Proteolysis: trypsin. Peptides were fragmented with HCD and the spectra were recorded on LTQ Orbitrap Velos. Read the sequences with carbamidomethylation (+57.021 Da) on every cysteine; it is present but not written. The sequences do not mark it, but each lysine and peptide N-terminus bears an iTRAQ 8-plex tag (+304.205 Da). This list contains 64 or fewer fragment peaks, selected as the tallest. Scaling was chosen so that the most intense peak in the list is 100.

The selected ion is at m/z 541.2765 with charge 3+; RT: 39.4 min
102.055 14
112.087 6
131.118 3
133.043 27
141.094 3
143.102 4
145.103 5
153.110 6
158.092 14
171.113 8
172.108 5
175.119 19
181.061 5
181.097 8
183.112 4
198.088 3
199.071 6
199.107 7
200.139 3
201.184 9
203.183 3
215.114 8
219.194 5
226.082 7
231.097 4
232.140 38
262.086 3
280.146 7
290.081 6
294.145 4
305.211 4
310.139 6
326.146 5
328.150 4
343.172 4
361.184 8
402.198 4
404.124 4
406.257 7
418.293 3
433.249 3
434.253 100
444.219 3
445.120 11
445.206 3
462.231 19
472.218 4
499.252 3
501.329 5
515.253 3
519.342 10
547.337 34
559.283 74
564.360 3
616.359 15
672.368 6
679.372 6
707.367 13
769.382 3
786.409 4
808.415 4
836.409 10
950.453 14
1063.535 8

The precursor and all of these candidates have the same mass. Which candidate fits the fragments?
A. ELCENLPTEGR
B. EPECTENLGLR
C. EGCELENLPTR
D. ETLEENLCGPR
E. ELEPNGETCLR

Option A. Series b and y, matched ions: 15 for A, 2 for B, 2 for C, 2 for D and 3 for E.

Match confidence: 99%
Assigned peaks: 102.055: E immonium; 112.087: R-17 immonium; 133.043: C(cam) immonium; 158.092: y1-17; 171.113: internal PT-28; 175.119: y1; 181.097: y3(2+); 199.107: internal PT; 215.114: y2-17; 231.097: internal TE; 232.140: y2; 262.086: internal CE-28; 280.146: y5(2+); 290.081: internal CE; 305.211: intact tag; 310.139: internal PTE-18; 328.150: internal PTE; 343.172: y3-18; 361.184: y3; 404.124: internal CEN; 406.257: a1; 434.253: b1; 444.219: y4-18; 445.206: y4-17; 462.231: y4; 519.342: a2; 547.337: b2; 559.283: y5; 672.368: y6; 679.372: a3; 707.367: b3; 769.382: y7-17; 786.409: y7; 808.415: a4; 836.409: b4; 950.453: b5; 1063.535: b6